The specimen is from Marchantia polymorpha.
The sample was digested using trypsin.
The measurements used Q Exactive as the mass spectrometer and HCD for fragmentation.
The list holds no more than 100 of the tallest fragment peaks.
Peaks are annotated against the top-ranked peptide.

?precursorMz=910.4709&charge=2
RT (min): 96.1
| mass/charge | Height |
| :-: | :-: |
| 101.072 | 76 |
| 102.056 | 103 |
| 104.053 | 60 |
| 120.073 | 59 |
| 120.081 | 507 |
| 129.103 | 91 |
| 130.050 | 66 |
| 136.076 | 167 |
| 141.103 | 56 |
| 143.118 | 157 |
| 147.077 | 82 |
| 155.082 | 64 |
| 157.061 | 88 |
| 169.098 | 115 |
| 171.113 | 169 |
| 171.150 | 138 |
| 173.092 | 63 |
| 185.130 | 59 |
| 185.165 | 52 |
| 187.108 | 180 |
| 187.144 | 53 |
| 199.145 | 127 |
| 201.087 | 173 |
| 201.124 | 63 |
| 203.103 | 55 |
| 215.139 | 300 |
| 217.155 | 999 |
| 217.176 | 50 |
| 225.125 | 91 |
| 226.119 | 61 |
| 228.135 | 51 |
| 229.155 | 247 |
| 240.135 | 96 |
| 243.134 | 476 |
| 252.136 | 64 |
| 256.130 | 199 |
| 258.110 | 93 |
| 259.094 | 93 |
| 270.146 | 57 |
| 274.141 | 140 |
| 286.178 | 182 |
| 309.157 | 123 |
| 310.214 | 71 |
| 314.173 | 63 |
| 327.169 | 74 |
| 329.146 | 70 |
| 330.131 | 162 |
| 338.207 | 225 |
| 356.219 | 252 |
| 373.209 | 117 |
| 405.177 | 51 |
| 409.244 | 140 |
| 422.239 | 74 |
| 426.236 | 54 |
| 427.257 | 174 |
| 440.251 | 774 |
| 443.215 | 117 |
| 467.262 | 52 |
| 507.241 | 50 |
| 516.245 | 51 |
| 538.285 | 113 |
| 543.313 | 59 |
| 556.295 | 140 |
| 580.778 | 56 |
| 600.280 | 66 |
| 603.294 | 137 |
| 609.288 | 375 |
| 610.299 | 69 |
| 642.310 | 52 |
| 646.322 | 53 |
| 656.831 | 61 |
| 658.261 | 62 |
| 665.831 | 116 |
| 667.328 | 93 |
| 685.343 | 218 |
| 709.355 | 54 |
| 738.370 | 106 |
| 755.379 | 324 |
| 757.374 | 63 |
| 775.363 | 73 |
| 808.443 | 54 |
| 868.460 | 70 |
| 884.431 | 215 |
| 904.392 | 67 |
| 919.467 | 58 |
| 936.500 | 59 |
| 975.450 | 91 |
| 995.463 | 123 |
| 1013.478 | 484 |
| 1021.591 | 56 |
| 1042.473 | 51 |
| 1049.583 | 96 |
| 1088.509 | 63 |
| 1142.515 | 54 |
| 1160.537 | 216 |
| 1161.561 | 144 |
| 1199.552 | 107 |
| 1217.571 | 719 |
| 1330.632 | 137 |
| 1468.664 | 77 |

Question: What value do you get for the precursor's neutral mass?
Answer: 1818.927 Da; that is (m/z − 1.00728) times 2.

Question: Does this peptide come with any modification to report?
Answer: No, nothing to report.

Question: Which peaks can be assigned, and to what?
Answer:
217.155 → y2 +VV
936.500 → y9
243.134 → b2 +EL
356.219 → b3 +L
427.257 → b4 +A
556.295 → b5 +E
685.343 → b6 +E
884.431 → b8 +AQ
1013.478 → b9 +E
1160.537 → b10 +F
1217.571 → b11 +G
1330.632 → b12 +L
199.145 → y2-H2O
225.125 → b2-H2O
338.207 → b3-H2O
409.244 → b4-H2O
538.285 → b5-H2O
667.328 → b6-H2O
738.370 → b7-H2O
995.463 → b9-H2O
1199.552 → b11-H2O
102.056 → a1
215.139 → a2
143.118 → GL-CO internal
169.098 → SV-H2O internal
171.113 → GL internal
173.092 → AE-CO internal
185.130 → LA internal
187.108 → SV internal
201.087 → AE internal
201.124 → LS internal
256.130 → SSV-H2O internal
258.110 → QE internal
259.094 → EE internal
274.141 → SSV internal
286.178 → SVV internal
314.173 → LAE internal
329.146 → EAQ internal
330.131 → AEE internal
373.209 → SSVV internal
405.177 → QEF internal
443.215 → LAEE internal
101.072 → Imm-Q
120.081 → Imm-F

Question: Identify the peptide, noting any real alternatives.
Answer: ELLAEEAQEFGLSSVVV (99%)